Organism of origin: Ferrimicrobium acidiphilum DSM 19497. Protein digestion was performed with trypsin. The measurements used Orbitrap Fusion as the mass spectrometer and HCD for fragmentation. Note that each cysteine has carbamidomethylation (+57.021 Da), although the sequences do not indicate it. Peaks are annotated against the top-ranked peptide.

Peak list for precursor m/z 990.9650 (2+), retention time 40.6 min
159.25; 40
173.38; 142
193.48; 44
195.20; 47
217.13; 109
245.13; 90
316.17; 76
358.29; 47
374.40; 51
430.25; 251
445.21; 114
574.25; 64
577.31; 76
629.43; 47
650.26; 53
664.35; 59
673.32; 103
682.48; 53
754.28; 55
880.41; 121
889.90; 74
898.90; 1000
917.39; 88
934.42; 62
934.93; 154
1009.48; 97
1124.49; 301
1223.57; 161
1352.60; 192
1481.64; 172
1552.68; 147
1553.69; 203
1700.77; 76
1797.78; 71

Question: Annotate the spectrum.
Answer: 898.90 y15²⁺; 1124.49 y9; 430.25 y3; 1553.69 y13 iso1; 1352.60 y11; 1481.64 y12; 1223.57 y10; 1552.68 y13; 880.41 y7; 445.21 PFAQ(+0.98) internal; 217.13 PF-CO internal; 673.32 PFAQ(+0.98)EV internal; 1009.48 y8; 245.13 PF internal; 316.17 y2-NH3; 577.31 y4; 889.90 y15-H2O²⁺; 574.25 PFAQ(+0.98)E internal; 934.42 y16²⁺; 664.35 y5

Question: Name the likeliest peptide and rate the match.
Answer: IAPFAQ(+0.98)EVDESESFPWK, probability 0.99

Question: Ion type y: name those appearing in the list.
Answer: y3, y4, y5, y7, y8, y9, y10, y11, y12, y13, y15 and y16.

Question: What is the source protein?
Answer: Acyl-CoA dehydrogenase (acdA3, A0A0D8FWK1), residues 45 to 61.

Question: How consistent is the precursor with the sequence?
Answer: The error is +0.1 ppm relative to the theoretical m/z of 990.9649.